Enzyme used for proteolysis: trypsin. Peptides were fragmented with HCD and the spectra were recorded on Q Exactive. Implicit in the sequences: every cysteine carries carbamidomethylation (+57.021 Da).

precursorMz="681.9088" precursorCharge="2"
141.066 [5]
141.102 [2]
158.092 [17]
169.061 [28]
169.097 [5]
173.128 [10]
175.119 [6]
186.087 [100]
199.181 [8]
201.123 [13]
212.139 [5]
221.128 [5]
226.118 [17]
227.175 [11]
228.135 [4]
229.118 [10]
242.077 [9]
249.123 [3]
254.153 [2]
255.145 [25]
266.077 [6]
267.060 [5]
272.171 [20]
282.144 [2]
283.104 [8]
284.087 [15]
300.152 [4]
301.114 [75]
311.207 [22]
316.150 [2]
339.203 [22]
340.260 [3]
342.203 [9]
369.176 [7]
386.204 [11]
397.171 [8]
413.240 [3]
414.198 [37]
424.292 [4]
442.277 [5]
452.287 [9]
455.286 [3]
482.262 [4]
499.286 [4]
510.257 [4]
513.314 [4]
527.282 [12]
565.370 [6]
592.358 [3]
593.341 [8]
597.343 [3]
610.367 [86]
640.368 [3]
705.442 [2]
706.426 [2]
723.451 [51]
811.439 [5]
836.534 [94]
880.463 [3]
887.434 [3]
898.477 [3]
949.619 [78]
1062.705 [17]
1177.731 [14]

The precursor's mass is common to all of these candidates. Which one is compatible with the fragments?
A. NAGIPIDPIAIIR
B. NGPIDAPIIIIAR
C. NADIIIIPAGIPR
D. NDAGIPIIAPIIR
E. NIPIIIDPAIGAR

Answer: C
The b and y ions that match come to 3 for A, 1 for B, 15 for C, 3 for D and 2 for E.

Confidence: very high, 99%
Fragment annotation: 186.087 [b2+] | 836.534 [y8+] | 610.367 [y6+] | 949.619 [y9+] | 301.114 [b3+] | 723.451 [y7+] | 414.198 [b4+] | 169.061 [b2-NH3+] | 255.145 [y2-NH3+] | 339.203 [int. IPAG] | 272.171 [y2+] | 226.118 [int. PAG] | 1062.705 [y10+] | 158.092 [a2+] | 284.087 [b3-NH3+] | 1177.731 [y11+] | 201.123 [int. DI-CO] | 527.282 [b5+] | 227.175 [int. II] | 386.204 [a4+] | 229.118 [int. DI] | 342.203 [int. DII] | 283.104 [b3-H2O+] | 593.341 [y6-NH3+] | 199.181 [int. II-CO] | 397.171 [b4-NH3+] | 175.119 [y1+] | 169.097 [int. PA] | 442.277 [y4+] | 510.257 [b5-NH3+] | 499.286 [a5+] | 513.314 [y5+] | 640.368 [b6+] | 455.286 [int. DIII] | 340.260 [int. III] | 413.240 [int. ADII] | 141.102 [int. PA-CO] | 706.426 [y7-NH3+]